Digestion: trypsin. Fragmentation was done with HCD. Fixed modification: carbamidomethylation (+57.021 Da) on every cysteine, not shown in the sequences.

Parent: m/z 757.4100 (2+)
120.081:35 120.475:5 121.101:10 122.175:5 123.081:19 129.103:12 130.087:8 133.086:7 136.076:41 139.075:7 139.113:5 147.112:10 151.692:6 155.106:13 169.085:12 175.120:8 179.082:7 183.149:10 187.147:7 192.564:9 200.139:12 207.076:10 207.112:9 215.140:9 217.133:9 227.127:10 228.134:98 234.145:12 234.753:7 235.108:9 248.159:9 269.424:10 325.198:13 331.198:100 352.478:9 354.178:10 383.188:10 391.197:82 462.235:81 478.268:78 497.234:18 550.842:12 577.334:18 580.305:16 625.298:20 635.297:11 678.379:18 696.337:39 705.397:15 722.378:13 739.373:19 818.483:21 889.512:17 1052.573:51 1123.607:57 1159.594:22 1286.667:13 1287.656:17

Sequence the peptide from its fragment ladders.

Precursor (2+) at m/z 757.4100: neutral mass 1512.805 Da.

The y ions, taken from the C-terminus, build up from water plus a proton (19.018):
y1 147.112: +128.094 = K
y2 234.145: +87.033 = S
y3 331.198: +97.053 = P
y4 478.268: +147.070 = F
y5 577.334: +99.066 = V
y6 705.397: +128.063 = Q
y7 818.483: +113.086 = L/I
y8 889.512: +71.029 = A
y9 1052.573: +163.061 = Y
y10 1123.607: +71.034 = A
y11 1286.667: +163.060 = Y
Subtracting the last y ion from MH+: 227.15 = tentatively A + R, or K + V, or L/I + N, or Q + V, order unknown

b series (read from the N-terminus; start 1.007, a proton):
b2 228.134: +227.127 = tentatively A + R, or L/I + N, or Q + V, order unknown
b3 391.197: +163.063 = Y
b4 462.235: +71.038 = A
b5 625.298: +163.063 = Y
b6 696.337: +71.039 = A

Reading, N- to C-terminus: {227.127}YAYALQVFPSK (unresolved stretches are given as masses). L = Leu or Ile.

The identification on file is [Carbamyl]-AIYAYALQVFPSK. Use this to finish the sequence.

227.127 Da is [Carbamyl]-AI, whose residues add up to 227.127.
Total: 1512.798 Da calculated, 1512.805 Da from the precursor.

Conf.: almost certain
Fragment ions: 120.081 is immonium F; 129.103 is y1-H2O; 130.087 is y1-NH3; 136.076 is immonium Y; 147.112 is y1; 200.139 is a2; 207.112 is internal YA-CO; 228.134 is b2; 234.145 is y2; 235.108 is internal YA; 331.198 is y3; 391.197 is b3; 462.235 is b4; 478.268 is y4; 577.334 is y5; 625.298 is b5; 696.337 is b6; 705.397 is y6; 818.483 is y7; 889.512 is y8; 1052.573 is y9; 1123.607 is y10; 1286.667 is y11